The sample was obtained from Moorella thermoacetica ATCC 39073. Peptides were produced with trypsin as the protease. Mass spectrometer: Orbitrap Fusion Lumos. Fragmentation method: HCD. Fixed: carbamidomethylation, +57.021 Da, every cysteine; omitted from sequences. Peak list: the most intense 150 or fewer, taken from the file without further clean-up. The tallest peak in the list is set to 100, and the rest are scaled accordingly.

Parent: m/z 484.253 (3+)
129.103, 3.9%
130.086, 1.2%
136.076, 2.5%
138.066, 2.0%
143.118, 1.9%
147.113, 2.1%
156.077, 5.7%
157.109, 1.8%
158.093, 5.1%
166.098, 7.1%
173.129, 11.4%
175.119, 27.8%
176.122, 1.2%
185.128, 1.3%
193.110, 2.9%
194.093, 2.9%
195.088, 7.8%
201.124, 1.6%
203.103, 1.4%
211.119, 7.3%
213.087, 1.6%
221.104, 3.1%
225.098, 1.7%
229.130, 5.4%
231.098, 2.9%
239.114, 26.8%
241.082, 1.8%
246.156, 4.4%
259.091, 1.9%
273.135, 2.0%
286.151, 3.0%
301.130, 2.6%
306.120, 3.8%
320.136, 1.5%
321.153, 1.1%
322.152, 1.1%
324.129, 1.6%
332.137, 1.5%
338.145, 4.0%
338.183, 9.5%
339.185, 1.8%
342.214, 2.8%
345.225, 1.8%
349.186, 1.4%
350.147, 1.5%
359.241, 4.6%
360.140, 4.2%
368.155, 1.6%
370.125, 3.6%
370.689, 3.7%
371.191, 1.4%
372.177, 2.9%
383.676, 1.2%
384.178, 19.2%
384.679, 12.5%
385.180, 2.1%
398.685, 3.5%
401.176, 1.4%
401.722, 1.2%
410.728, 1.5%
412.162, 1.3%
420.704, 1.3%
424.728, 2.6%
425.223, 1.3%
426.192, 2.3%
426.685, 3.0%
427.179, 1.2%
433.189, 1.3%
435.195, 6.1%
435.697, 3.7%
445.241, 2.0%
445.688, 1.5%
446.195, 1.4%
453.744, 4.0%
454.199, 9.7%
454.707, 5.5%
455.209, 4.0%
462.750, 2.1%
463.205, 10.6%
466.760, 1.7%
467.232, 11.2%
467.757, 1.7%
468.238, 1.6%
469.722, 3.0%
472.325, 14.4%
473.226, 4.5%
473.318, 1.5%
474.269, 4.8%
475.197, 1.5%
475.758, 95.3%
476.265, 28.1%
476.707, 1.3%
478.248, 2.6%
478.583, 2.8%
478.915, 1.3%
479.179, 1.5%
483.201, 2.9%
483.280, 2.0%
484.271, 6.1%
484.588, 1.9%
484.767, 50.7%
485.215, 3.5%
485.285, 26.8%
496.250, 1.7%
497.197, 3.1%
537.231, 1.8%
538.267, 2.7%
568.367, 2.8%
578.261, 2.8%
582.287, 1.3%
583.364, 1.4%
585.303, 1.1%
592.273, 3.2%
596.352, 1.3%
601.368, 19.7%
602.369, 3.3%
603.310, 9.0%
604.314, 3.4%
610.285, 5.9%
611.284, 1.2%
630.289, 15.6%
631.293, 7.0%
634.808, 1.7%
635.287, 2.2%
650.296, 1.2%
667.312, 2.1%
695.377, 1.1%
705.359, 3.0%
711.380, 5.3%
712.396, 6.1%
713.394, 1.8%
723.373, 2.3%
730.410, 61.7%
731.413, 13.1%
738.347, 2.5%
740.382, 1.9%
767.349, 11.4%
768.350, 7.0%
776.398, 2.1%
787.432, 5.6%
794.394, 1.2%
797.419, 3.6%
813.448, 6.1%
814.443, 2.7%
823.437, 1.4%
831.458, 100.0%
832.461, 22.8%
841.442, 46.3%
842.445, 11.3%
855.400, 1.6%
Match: RPAASLN[+0.9840]HEEVAR (prob. 90%)
Molecular formula: C60H99N21O21 | Matched intensity: 9% | Bond coverage: 7 of 12 | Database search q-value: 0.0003 | Observed mass: 1449.737 Da
Identified fragments: 157.109: y1-H2O | 158.093: y1-NH3 | 175.119: y1 | 176.122: y1 isotope | 229.130: y2-NH3 | 246.156: y2 | 345.225: y3 | 370.689: y6++ | 371.191: y6++ isotope | 424.728: b8++ | 474.269: y4 | 478.248: prec-H2O+++ | 478.583: prec-NH3+++ | 478.915: prec-NH3+++ isotope | 585.303: y5-H2O | 596.352: b6 | 603.310: y5 | 604.314: y5 isotope | 711.380: b7 | 855.400: y7